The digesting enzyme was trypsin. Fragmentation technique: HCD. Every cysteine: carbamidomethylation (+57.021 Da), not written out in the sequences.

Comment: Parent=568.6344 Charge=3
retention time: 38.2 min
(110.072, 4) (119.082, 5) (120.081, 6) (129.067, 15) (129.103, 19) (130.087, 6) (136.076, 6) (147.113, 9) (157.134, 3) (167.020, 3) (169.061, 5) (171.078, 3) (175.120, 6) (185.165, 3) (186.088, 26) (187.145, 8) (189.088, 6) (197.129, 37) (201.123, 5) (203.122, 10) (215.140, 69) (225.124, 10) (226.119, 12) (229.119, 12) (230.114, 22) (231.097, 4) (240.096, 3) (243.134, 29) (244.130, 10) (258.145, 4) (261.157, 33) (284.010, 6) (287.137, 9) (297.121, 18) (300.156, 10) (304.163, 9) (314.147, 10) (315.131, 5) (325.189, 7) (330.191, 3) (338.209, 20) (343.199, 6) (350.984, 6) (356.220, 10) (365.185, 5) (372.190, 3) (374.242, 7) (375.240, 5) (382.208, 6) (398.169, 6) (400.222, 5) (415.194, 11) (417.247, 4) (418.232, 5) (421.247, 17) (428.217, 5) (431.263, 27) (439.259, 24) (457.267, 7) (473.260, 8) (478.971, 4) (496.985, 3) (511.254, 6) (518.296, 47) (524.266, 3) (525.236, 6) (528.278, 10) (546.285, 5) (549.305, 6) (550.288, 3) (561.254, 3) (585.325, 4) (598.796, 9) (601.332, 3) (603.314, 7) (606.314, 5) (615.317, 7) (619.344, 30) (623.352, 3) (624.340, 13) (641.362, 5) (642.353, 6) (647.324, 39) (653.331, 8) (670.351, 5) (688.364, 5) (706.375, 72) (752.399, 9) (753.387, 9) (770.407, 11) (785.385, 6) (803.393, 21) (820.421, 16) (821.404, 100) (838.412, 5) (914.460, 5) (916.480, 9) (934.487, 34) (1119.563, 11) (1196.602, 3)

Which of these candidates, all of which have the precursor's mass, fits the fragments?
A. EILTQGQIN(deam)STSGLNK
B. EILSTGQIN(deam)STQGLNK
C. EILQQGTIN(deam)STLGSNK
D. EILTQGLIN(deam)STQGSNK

Answer: A
Matched ions (b and y): 16 for A, 6 for B, 10 for C and 8 for D.

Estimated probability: 0.99
Matched peaks:
821.404,y8
706.375,y7
215.140,a2
518.296,y5
934.487,y9
261.157,y2
619.344,y6
243.134,b2
431.263,y4
186.088,int QG
439.259,b4-H2O
230.114,int TQ
803.393,y8-H2O
338.209,b3-H2O
129.103,y1-H2O
624.340,b6-H2O
229.119,int IN(deam)
415.194,int TQGQ
1119.563,y11
770.407,b7
356.220,b3
314.147,int QGQ
225.124,b2-H2O
244.130,y2-NH3
287.137,int TQG
752.399,b7-H2O
753.387,b7-NH3
147.113,y1
916.480,y9-H2O
615.317,y12-H2O 2+
374.242,y3
457.267,b4
325.189,int LTQ-H2O
642.353,b6
343.199,int LTQ
130.087,y1-NH3
189.088,int ST
201.123,int IN(deam)-CO
688.364,y7-H2O
400.222,int LTQG
258.145,int SGL
585.325,b5
372.190,int SGLN
601.332,y6-H2O
171.078,int ST-H2O